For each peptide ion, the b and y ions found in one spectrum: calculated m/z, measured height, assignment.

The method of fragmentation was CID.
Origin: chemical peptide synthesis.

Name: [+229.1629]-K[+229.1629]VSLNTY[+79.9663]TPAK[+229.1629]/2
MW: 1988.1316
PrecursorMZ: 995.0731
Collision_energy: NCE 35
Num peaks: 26
376.276 68 y1
447.313 7 y2
495.249 6 y6++
544.366 100 y3
551.355 2 b6++
587.428 85 b1
645.413 31 y4
652.328 9 y9++
672.870 2 b7++
686.497 71 b2
723.394 6 b8++
771.920 7 b9++
773.529 29 b3
807.439 10 b10++
886.613 44 b4
888.443 37 y5
1000.656 17 b5
1101.703 13 b6
1103.534 21 y7
1216.618 20 y8
1303.650 63 y9
1344.733 17 b7
1402.718 33 y10
1445.781 36 b8
1542.833 1 b9
1613.870 43 b10

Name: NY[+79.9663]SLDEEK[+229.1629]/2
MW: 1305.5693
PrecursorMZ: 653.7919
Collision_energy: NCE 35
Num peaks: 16
358.080 67 b2
375.198 9 y4++
376.276 91 y1
431.740 4 y5++
445.112 24 b3
475.256 23 y6++
505.318 78 y2
558.196 23 b4
596.770 34 y7++
634.361 59 y3
673.223 43 b5
749.388 94 y4
802.266 29 b6
862.472 34 y5
931.308 50 b7
949.504 100 y6

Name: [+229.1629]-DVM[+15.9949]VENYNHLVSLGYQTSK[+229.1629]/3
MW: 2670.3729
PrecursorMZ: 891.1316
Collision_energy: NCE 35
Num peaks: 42
345.197 4 b1
376.276 11 y1
444.266 2 b2
463.308 9 y2
556.811 1 y8++
564.355 17 y3
591.301 3 b3
606.345 3 y9++
662.887 2 y10++
674.314 75 b9++
690.369 9 b4
692.414 21 y4
730.856 72 b10++
780.390 87 b11++
788.438 4 y12++
819.412 8 b5
823.906 23 b12++
855.477 29 y5
869.970 100 y13++
880.448 4 b13++
908.959 19 b14++
912.499 73 y6
926.991 6 y14++
933.455 5 b6
990.490 17 b15++
991.513 5 y15++
1025.583 21 y7
1041.047 2 y16++
1054.520 23 b16++
1096.518 11 b7
1105.043 4 b17++
1112.615 64 y8
1114.565 9 y17++
1148.559 6 b18++
1164.099 2 y18++
1210.561 22 b8
1211.683 48 y9
1324.767 11 y10
1347.620 2 b9
1460.704 1 b10
1461.826 1 y11
1559.773 2 b11

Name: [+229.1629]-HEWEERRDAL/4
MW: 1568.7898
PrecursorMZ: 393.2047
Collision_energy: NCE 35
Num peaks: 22
132.102 8 y1
184.118 32 b1++
203.139 2 y2
248.639 12 b2++
315.688 35 y5++
318.166 5 y3
341.679 25 b3++
358.849 5 y8+++
366.184 8 b6+++
367.229 90 b1
380.209 95 y6++
406.200 30 b4++
418.218 2 b7+++
444.730 100 y7++
456.560 35 b8+++
470.722 8 b5++
474.267 15 y4
480.239 15 b9+++
496.272 20 b2
537.770 60 y8++
602.291 73 y9++
682.351 5 b3

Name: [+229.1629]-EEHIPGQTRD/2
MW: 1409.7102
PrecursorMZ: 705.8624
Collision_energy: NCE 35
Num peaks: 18
290.146 1 y2
359.213 20 b1
391.194 2 y3
488.255 33 b2
510.769 2 b7++
519.252 3 y4
561.293 1 b8++
576.274 4 y5
625.314 70 b3
639.344 50 b9++
673.326 100 y6
738.398 78 b4
786.410 11 y7
835.451 2 b5
892.473 2 b6
923.469 30 y8
1020.531 2 b7
1052.512 14 y9

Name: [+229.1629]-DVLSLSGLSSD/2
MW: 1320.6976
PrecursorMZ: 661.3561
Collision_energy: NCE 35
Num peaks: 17
221.077 5 y2
308.109 28 y3
345.197 3 b1
421.193 3 y4
444.266 5 b2
478.214 9 y5
557.350 20 b3
565.246 25 y6
644.382 14 b4
678.330 7 y7
757.466 35 b5
765.362 15 y8
844.498 21 b6
878.447 3 y9
901.519 27 b7
1014.603 100 b8
1101.635 15 b9

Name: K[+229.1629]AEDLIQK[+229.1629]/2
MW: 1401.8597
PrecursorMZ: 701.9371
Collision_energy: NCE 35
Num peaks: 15
376.276 46 y1
429.302 9 b2
487.790 11 y6++
504.334 31 y2
514.303 2 b7++
558.345 18 b3
617.418 20 y3
673.372 100 b4
730.502 92 y4
786.456 15 b5
845.529 18 y5
899.540 27 b6
974.572 12 y6
1027.599 33 b7
1045.609 12 y7

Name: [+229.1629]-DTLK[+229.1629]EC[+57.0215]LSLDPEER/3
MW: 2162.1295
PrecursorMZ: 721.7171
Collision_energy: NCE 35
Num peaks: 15
304.162 10 y2
345.197 2 b1
458.797 2 b4++
523.318 3 b5++
530.257 51 y4
603.334 3 b6++
659.876 5 b7++
703.392 4 b8++
759.934 2 b9++
817.447 100 b10++
845.400 2 y7
909.977 2 y13++
916.587 2 b4
930.495 13 b12++
995.016 4 b13++

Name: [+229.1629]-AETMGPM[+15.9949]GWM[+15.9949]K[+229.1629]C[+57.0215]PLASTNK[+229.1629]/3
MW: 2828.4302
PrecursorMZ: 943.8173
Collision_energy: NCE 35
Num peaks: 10
430.250 33 b2
662.338 33 b4
678.398 67 y4
719.360 33 b5
738.934 33 y9++
749.435 67 y5
959.572 100 y7
1020.469 67 b8
1084.557 33 y15++
1119.603 33 y8